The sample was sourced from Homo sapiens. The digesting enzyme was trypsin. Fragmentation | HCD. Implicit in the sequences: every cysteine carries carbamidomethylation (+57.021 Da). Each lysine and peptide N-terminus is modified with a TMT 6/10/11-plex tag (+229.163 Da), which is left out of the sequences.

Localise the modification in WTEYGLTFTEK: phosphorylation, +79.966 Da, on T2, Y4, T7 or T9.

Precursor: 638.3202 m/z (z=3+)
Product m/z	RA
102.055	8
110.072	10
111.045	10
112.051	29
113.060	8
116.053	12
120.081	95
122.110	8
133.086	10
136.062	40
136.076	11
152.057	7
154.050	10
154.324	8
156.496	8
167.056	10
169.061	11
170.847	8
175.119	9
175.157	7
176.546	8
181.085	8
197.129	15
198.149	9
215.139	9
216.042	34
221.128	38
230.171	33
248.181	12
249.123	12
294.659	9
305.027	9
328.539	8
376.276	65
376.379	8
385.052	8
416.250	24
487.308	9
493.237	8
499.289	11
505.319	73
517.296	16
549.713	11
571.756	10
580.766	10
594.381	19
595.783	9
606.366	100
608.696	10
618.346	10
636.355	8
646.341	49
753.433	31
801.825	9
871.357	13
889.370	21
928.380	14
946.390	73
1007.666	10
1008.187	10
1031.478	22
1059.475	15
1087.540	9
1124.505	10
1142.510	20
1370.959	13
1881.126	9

With the modification at Y4, the peptide reads WTEY[+79.9663]GLTFTEK. The signal assigned to b2 at 517.296 and b3 at 646.341 is compatible with Y4 and not with T2. Judged by b4 at 889.370, b5 at 946.390 and b6 at 1059.475, the fit is to Y4 and not to T7. Looking at y3 at 606.366, y4 at 753.433 and b5 at 946.390, the match is with Y4, not with T9.

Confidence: firm
Peaks accounted for:
- Imm-E, 102.055
- Imm-F, 120.081
- Imm-Y, 136.076
- int. LT-H2O, 197.129
- int. LT, 215.139
- Imm-Y(ph), 216.042
- int. TF-CO, 221.128
- whole tag, 230.171
- int. TF, 249.123
- y1, 376.276
- b1, 416.250
- y2-H2O, 487.308
- b2-H2O, 499.289
- y2, 505.319
- b2, 517.296
- y3, 606.366
- a3, 618.346
- b3, 646.341
- y4, 753.433
- b4-H2O, 871.357
- b4, 889.370
- b5-H2O, 928.380
- b5, 946.390
- a6, 1031.478
- b6, 1059.475
- b7-H2O, 1142.510